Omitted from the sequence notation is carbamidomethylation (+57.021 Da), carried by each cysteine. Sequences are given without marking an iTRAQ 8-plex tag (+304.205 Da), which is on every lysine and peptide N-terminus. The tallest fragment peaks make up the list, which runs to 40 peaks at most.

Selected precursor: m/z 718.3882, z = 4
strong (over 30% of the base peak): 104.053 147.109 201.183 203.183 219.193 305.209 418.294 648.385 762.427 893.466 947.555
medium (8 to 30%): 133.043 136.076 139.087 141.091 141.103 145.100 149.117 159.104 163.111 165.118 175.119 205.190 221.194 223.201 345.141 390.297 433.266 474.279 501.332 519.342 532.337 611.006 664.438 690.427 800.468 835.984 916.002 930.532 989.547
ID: ITENMFCAGYKPGEGKR
Confidence: 99%
Modifications: only the fixed ones
Formula: C105[13C]21H204N33[15N]3O35S2
Calculated monoisotopic mass: 2869.5347 Da
Precursor error: -3.8 ppm
Share of listed intensity explained: 65%
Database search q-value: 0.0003
Protein's organism: Capra hircus
Annotation: {"104.053": "imm M", "133.043": "imm C(cam)", "136.076": "imm Y", "175.119": "y1", "305.209": "whole tag", "345.141": "int(TEN)", "390.297": "a1", "418.294": "b1", "474.279": "y6^2", "501.332": "b2-H2O", "519.342": "b2", "611.006": "y11^3", "648.385": "b3", "664.438": "y3", "690.427": "y7^2", "762.427": "b4", "800.468": "y9^2", "835.984": "y10^2", "893.466": "b5", "916.002": "y11^2", "930.532": "y6-NH3", "947.555": "y6", "989.547": "y12^2"}

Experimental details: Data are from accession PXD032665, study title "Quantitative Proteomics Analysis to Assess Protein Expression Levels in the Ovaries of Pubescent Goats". The sample is from Capra hircus. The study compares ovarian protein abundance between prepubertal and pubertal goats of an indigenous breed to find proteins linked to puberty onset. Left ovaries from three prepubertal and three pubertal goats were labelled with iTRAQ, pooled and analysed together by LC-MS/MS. Recorded for this sample: strain: Anhui white goat; material: ovary; itraq mix: prepubertal and pubertal ovaries. The digestion used trypsin. The instrument used was Q Exactive HF.